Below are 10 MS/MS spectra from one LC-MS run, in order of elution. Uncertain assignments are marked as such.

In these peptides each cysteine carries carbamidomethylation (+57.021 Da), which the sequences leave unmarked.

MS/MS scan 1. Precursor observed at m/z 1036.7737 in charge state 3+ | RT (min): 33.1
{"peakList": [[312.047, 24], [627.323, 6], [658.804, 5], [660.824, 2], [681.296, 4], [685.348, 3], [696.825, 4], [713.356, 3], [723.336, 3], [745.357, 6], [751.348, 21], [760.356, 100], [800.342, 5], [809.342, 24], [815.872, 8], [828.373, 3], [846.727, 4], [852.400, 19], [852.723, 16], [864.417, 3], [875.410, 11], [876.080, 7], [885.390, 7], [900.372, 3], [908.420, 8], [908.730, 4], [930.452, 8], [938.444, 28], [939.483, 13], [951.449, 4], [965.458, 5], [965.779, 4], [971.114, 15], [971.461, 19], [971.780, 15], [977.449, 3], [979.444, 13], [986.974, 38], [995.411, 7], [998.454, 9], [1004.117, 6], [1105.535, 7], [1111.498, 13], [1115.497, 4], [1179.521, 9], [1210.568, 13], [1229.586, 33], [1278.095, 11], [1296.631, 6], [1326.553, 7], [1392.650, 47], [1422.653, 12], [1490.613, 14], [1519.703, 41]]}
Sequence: TGEPS[+79.9663]PPHDILHEPPDVVS[+79.9663]DDEKDHGK as its M+1 isotope
Conf.: favoured
Alternatives: T[+79.9663]GEPSPPHDILHEPPDVVS[+79.9663]DDEKDHGK as its M+1 isotope [outside chance]
Peaks accounted for for the first candidate:
b12(2+) 681.30
b13-H3PO4(2+) 696.83
y6 713.36
b14-H3PO4(2+) 745.36
y14-H3PO4(2+) 760.36
y14-H2O(2+) 800.34
y14(2+) 809.34
y7 828.37
b16(2+) 900.37
y10-H3PO4 1111.50
y11-H3PO4 1210.57
y22-H3PO4(2+) 1229.59
b23(2+) 1326.55
b13-H3PO4 1392.65
y13-H3PO4 1422.65
b13 1490.61
y14-H3PO4 1519.70

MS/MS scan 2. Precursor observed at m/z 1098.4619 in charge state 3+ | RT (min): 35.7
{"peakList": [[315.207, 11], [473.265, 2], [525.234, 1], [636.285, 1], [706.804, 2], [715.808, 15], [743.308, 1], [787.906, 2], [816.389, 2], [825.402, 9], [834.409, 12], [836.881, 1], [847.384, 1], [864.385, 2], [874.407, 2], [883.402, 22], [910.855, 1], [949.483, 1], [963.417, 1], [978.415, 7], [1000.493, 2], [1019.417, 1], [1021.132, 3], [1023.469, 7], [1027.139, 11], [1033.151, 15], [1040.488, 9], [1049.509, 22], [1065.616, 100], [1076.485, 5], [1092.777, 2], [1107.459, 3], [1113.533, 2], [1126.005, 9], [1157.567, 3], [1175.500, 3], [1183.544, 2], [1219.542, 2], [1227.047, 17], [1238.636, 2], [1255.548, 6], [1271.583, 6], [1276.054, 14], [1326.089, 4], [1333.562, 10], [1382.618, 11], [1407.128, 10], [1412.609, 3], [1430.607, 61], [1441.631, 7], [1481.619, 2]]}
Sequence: KS[+79.9663]SFNVSDVARPEAAGS[+79.9663]PPEEGGCTEGTPAK as its M+1 isotope
Conf.: outside chance
Alternatives: KSS[+79.9663]FNVSDVARPEAAGS[+79.9663]PPEEGGCTEGTPAK as its M+1 isotope [outside chance]
Peaks accounted for for the first candidate:
y3 315.21
y5 473.27
b11(2+) 636.29
y14-NH3(2+) 706.80
b6 743.31
b8-H3PO4 847.38
b17-H3PO4(2+) 883.40
y21-H3PO4(2+) 1040.49
b11 1271.58
y14-NH3 1412.61

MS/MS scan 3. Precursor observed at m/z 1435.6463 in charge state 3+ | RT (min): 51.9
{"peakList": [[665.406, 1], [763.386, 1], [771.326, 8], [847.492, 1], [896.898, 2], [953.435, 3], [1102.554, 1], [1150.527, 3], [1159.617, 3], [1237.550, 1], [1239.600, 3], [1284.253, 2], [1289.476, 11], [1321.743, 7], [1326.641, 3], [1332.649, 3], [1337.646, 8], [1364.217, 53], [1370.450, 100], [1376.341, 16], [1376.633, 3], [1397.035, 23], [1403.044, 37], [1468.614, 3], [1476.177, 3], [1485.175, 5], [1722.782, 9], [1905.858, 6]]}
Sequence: DREGPTDHLESACPLNLPLQNNHTAADMYLS[+79.9663]PVRS[+79.9663]PK as its M+1 isotope
Conf.: outside chance
Alternatives: DREGPTDHLESACPLNLPLQN[+0.9840]NHTAADMYLS[+79.9663]PVRS[+79.9663]PK [outside chance]; DREGPTDHLESACPLNLPLQNN[+0.9840]HTAADMYLS[+79.9663]PVRS[+79.9663]PK [outside chance]
Peaks accounted for for the first candidate:
y6-H3PO4 665.41
y6 763.39
b7 771.33
b16(2+) 896.90
b17(2+) 953.44
b10 1150.53
b11 1237.55
y10-H3PO4 1239.60
b13 1468.61
b17 1905.86

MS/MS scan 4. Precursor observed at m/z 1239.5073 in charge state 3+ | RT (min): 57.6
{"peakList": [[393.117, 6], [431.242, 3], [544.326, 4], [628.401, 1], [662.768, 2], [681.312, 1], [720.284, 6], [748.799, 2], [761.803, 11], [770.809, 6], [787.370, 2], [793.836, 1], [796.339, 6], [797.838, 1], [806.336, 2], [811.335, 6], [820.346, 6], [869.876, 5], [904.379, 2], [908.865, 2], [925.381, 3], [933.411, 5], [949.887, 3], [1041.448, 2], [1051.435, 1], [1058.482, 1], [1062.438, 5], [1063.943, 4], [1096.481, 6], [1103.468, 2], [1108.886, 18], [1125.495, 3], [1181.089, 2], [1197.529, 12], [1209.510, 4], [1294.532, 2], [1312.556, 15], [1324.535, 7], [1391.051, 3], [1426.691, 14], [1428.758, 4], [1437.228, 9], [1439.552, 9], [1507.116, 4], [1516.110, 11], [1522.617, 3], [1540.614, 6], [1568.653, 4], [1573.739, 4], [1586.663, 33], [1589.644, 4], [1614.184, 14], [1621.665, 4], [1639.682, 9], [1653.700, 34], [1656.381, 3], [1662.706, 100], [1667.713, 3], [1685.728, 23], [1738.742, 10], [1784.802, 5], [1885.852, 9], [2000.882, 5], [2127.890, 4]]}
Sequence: S[+79.9663]PQPPVEEEDEHFDDTVVCLDTYNCDLHFK as its M+1 isotope
Conf.: probable
Peaks accounted for:
b3 393.12
y3 431.24
y4 544.33
y7 933.41
y8 1096.48
y9 1197.53
y10-H2O 1294.53
y10 1312.56
y24-NH3(2+) 1507.12
y12-NH3 1568.65
y27-NH3(2+) 1653.70
b28-H3PO4(2+) 1662.71
y13-NH3 1667.71

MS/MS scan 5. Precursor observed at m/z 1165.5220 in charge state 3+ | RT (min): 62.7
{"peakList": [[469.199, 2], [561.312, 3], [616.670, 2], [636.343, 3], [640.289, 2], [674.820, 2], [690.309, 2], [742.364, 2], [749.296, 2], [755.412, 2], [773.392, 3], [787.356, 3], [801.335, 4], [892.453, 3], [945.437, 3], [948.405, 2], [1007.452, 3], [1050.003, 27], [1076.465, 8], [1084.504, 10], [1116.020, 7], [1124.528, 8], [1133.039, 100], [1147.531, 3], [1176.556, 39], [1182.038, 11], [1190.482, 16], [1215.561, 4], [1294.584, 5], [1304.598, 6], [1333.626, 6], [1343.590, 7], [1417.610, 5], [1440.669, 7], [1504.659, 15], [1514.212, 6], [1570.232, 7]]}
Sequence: AWLDEDSNLSPS[+79.9663]PLRDLSGGLGGQEEEEEQR as its M+1 isotope
Conf.: favoured
Alternatives: AWLDEDSN[+0.9840]LSPS[+79.9663]PLRDLSGGLGGQEEEEEQR [outside chance]
Peaks accounted for for the first candidate:
y5 690.31
y6-H2O 801.34
y7 948.41
y19(2+) 1050.00
y8 1076.47
y20-H3PO4(2+) 1084.50
y21-H3PO4(2+) 1133.04
y22-H3PO4(2+) 1176.56
y21(2+) 1182.04
y10 1190.48
y25-H3PO4(2+) 1333.63
y12-NH3 1343.59
y13 1417.61
y14 1504.66

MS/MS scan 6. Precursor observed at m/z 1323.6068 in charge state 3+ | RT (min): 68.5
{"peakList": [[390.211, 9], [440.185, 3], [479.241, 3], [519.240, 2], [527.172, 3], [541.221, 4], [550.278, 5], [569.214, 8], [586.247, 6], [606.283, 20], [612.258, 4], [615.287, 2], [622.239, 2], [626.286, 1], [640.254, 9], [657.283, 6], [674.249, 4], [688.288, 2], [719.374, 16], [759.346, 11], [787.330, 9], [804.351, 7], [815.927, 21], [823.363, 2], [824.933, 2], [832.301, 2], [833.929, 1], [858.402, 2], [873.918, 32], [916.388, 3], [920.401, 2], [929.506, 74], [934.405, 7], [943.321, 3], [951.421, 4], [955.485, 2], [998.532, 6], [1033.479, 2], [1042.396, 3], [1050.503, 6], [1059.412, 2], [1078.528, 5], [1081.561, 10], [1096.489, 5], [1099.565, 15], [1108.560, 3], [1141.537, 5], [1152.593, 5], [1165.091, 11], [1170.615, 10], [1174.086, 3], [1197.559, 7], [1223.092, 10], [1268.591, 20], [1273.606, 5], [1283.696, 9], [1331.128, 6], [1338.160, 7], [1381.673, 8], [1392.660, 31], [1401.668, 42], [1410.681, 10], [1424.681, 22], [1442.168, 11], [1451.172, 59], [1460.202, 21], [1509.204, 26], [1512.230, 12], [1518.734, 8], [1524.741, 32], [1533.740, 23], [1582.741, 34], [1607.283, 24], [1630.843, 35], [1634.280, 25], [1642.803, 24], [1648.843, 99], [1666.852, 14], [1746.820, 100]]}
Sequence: LGDNGEAFFVQETDNDQEVIPMHLATS[+79.9663]PILSEGASR as its M+1 isotope
Conf.: secure
Peaks accounted for:
y4 390.21
b5-NH3 440.19
int. IPMH 479.24
int. PMHLA 550.28
b6-NH3 569.21
b6 586.25
y6 606.28
y12-NH3(2+) 626.29
b7-NH3 640.25
b7 657.28
y7 719.37
b8-NH3 787.33
b8 804.35
y16-H3PO4(2+) 824.93
y16(2+) 873.92
y9 929.51
b9-NH3 934.41
b9 951.42
y10-H3PO4 998.53
b10-NH3 1033.48
b10 1050.50
y10 1096.49
y11-H3PO4 1099.57
y20(2+) 1108.56
y12-H3PO4 1170.62
y22-H3PO4(2+) 1174.09
y11 1197.56
y22(2+) 1223.09
y12 1268.59
y13-H3PO4 1283.70
y24(2+) 1331.13
y13 1381.67
y26-H3PO4(2+) 1410.68
y26-NH3(2+) 1451.17
y27-H3PO4(2+) 1460.20
y27(2+) 1509.20
y14 1518.73
y28-H3PO4(2+) 1533.74
y28(2+) 1582.74
y29-H3PO4(2+) 1607.28
y30-H3PO4(2+) 1642.80
y16-H3PO4 1648.84
y16 1746.82

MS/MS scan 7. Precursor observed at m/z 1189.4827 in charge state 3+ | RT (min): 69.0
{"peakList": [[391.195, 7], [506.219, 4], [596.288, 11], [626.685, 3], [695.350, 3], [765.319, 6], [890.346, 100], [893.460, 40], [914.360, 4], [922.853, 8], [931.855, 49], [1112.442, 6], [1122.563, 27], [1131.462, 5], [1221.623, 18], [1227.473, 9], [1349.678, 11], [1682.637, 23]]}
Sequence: YFDEEFTAQM[+15.9949]ITIT[+79.9663]PPDQDDSMECVDSER as its M+1 isotope
Conf.: favoured
Alternatives: YFDEEFTAQM[+15.9949]IT[+79.9663]ITPPDQDDSMECVDSER as its M+1 isotope [outside chance]
Peaks accounted for for the first candidate:
y3 391.20
y4 506.22
y6 765.32
y15(2+) 890.35
b7-H2O 914.36
y16-H3PO4(2+) 931.86
y9 1112.44
b9 1131.46
y10 1227.47
y14 1682.64

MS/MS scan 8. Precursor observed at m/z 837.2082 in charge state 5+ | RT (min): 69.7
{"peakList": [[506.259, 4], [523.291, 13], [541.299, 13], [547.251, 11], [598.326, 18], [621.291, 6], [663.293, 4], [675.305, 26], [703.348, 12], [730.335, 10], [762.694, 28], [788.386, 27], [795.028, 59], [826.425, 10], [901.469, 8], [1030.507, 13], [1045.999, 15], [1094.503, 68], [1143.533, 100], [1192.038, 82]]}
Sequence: EALNIIGDISTSTVSTPVPPPVDDTWLQSASSHS[+79.9663]PTPQR as its M+1 isotope
Conf.: outside chance
Alternatives: EALNIIGDISTSTVSTPVPPPVDDTWLQSASS[+79.9663]HSPTPQR as its M+1 isotope [outside chance]; EALNIIGDISTSTVSTPVPPPVDDTWLQSAS[+79.9663]SHSPTPQR as its M+1 isotope [outside chance]; EALNIIGDISTSTVSTPVPPPVDDTWLQS[+79.9663]ASSHSPTPQR as its M+1 isotope [outside chance]
Peaks accounted for for the first candidate:
int. PPPVD 506.26
b5-H2O 523.29
b5 541.30
y5 598.33
int. PPPVDD 621.29
y19(3+) 730.34
y21(3+) 795.03
b8 826.43
y19-H3PO4(2+) 1046.00
y20-H3PO4(2+) 1094.50
y20(2+) 1143.53
y21(2+) 1192.04

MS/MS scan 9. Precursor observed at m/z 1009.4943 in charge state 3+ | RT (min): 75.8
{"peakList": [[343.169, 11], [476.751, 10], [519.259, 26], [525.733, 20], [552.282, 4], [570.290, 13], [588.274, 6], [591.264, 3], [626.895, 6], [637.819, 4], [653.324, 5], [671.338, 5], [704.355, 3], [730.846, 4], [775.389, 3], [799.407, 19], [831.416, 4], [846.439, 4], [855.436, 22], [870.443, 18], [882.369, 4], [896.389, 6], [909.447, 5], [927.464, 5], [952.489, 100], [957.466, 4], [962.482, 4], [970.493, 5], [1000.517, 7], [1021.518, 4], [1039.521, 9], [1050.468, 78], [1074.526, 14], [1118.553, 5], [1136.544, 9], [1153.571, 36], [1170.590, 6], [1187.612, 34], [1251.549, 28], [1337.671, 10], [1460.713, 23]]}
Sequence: DAGVGGLTQAGFLSGELALNSPGPLS[+79.9663]PSGM[+15.9949]K as its M+2 isotope
Conf.: uncertain
Alternatives: DAGVGGLTQAGFLSGELALNS[+79.9663]PGPLSPSGM[+15.9949]K as its M+2 isotope [outside chance]; DAGVGGLTQAGFLSGELALNS[+79.9663]P[+15.9949]GPLSPSGMK as its M+2 isotope [outside chance]; DAGVGGLTQAGFLSGELALNSPGPLSPS[+79.9663]GM[+15.9949]K as its M+2 isotope [outside chance]
Peaks accounted for for the first candidate:
b4 343.17
b7-H2O 552.28
b7 570.29
b8-H2O 653.32
b8 671.34
b9 799.41
b10 870.44
b11-H2O 909.45
b11 927.46
y20-H3PO4(2+) 1000.52
b12 1074.53
b13-NH3 1170.59
b13 1187.61
b16 1460.71

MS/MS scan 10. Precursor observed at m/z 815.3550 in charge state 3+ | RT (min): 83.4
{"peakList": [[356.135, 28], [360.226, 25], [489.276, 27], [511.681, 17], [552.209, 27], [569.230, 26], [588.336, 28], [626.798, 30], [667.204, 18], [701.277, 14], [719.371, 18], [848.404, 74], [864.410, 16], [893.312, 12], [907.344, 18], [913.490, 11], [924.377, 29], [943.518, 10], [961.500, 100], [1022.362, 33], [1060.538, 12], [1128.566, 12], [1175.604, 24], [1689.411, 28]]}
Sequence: QQDS[+79.9663]QPEEVM[+15.9949]DVLEMVENVK as its M+1 isotope
Conf.: secure
Peaks accounted for:
y3 360.23
y4 489.28
b5-H3PO4 569.23
y5 588.34
b5 667.20
y6 719.37
y7 848.40
b7 893.31
b8-H3PO4 924.38
y8 961.50
b8 1022.36
y10 1175.60

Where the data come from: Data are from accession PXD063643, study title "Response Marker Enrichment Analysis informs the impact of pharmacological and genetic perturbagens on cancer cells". Sample from Homo sapiens. Recorded for this sample: strain: P31/FUJ; material: acute myeloid leukaemia cell line cells; health: acute myeloid leukaemia; treatment: cytarabine; dose: 2 µM; time: 24 h; extract: phosphopeptide enrichment (TiO2). Digestion was done with trypsin. The instrument in this experiment was Q Exactive.